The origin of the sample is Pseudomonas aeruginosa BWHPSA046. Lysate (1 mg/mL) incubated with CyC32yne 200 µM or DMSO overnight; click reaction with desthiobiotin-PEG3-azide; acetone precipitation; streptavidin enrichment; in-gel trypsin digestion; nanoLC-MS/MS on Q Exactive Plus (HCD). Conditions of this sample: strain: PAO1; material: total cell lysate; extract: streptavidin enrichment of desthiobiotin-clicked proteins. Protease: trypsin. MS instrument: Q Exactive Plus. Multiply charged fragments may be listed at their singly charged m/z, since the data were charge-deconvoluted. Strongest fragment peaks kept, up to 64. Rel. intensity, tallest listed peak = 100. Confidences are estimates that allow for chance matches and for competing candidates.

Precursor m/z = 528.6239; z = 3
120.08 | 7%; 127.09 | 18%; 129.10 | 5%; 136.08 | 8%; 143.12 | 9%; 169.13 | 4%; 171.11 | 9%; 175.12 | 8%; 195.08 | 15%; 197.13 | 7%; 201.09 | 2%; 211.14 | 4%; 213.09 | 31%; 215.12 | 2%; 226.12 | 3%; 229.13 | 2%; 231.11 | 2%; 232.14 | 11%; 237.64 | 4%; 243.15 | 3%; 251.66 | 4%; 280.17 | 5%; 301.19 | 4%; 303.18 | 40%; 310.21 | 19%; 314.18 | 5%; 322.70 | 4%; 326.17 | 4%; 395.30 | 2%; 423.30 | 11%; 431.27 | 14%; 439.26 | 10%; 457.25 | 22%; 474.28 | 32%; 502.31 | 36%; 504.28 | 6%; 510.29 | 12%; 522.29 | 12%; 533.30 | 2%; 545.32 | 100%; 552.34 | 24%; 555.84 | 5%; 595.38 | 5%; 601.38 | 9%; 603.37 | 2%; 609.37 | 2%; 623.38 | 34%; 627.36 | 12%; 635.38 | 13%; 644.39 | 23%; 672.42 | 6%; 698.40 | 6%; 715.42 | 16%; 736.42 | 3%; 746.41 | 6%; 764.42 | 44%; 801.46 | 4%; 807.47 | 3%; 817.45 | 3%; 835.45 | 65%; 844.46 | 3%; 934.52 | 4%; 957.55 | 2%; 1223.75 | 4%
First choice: DLPIPVTRGMITDR, 90%
Precursor mass error: -0.2 ppm
Explained intensity: 6%
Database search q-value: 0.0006
Source protein: Probable peptidoglycan D,D-transpeptidase PbpC (pbpC, Q9I1K1)
Stretches of unproven order: D1-P3, P5-V6, R8-M10, I11-D13
Fragment ions: [(635.38, "b6"), (439.26, "b4"), (175.12, "y1"), (504.28, "y4"), (326.17, "b3"), (736.42, "b7")]